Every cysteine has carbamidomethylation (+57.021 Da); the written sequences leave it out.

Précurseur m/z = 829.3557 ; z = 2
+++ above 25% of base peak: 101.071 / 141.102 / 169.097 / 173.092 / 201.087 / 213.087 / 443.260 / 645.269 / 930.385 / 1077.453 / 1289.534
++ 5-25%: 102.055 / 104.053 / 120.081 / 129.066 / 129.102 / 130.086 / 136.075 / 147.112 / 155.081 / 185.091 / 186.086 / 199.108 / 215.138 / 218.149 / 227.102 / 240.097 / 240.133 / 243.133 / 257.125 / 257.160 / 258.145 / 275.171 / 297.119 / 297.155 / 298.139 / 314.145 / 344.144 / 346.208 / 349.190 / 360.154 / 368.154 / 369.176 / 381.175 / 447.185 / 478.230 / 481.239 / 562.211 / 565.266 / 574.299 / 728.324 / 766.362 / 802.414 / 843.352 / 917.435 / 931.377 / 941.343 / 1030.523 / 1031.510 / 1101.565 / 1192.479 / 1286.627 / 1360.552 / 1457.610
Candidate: AEPAPDFSDYSEMAK (99%)
Molecular formula: C72H104N16O27S; Calculated mass: 1656.6978 Da; Protein match: Reticulon-4 (RTN4, Q9NQC3); Protein positions: 709-723; Protein's organism: Homo sapiens; Measured neutral mass: 1656.697 Da; Stretches of unproven order: A1-E2
Fragment ions:
y1	147.112
y2	218.149
y3	349.190
y4	478.230
y5	565.266
y7	843.352
y9	1077.453
y10	1192.479
y11	1289.534
y11 2+	645.269
y13	1457.610
b2	201.087
b3	298.139
b4	369.176
b7	728.324
b9	930.385
y1-H2O	129.102
y1-NH3	130.086
a2	173.092
int(PDF)	360.154
int(PAPD)	381.175
int(PDFS)	447.185
int(PDFSD)	562.211
imm(E)	102.055
imm(M)	104.053
imm(F)	120.081
imm(Y)	136.075

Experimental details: Sample from Homo sapiens. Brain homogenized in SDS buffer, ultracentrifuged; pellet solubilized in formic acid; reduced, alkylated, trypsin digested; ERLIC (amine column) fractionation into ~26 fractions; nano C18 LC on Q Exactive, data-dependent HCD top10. Conditions of this sample: run type: fraction series; material: post-mortem brain tissue; clinical group: dementia; fraction: ERLIC fraction 13. Fragmented by HCD.